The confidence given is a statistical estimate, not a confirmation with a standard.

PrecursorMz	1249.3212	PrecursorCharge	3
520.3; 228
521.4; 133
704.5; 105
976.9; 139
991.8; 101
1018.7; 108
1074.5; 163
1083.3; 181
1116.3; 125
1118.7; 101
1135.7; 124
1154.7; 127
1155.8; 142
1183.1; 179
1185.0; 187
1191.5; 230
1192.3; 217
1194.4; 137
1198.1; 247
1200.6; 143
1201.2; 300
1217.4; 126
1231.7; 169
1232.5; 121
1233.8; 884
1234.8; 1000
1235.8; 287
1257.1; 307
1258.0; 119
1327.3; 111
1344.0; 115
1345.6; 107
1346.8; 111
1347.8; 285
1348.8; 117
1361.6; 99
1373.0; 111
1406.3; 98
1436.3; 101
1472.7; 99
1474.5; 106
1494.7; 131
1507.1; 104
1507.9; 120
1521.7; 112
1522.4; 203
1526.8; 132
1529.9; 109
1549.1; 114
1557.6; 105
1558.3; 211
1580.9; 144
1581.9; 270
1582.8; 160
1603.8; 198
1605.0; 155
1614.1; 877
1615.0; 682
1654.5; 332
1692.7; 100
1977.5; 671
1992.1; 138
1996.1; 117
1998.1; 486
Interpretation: RGGAVPIGIGIGNADITEMQ[Deamidated]TISFIPDFAVAIPTFR
Probability: 0.50
Other possibilities: RGGAVPIGIGIGN[Deamidated]ADITEMQTISFIPDFAVAIPTFR [0.20]
The fragments leave the site open.
Measured neutral mass: 3744.942 Da
What each peak is, taking the likeliest candidate:
* 520.3 = y4
* 704.5 = y6
* 1346.8 = y12
* 1580.9 = y14
* 991.8 = b11
* 976.9 = b20 2+
* 1200.6 = b24 2+
* 1472.7 = b29 2+
* 1521.7 = b30 2+
* 1557.6 = b31 2+
* 1614.1 = b32 2+
* 1233.8 = y11 or b14
* 1257.1 = y22 2+ or b25 2+

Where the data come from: The sample derives from Homo sapiens. Experimental condition: clinical group: herniated disc. The protease here was trypsin. These are CID spectra acquired on LTQ Orbitrap Velos. Low-resolution MS/MS; allow 0.5 m/z on fragment masses.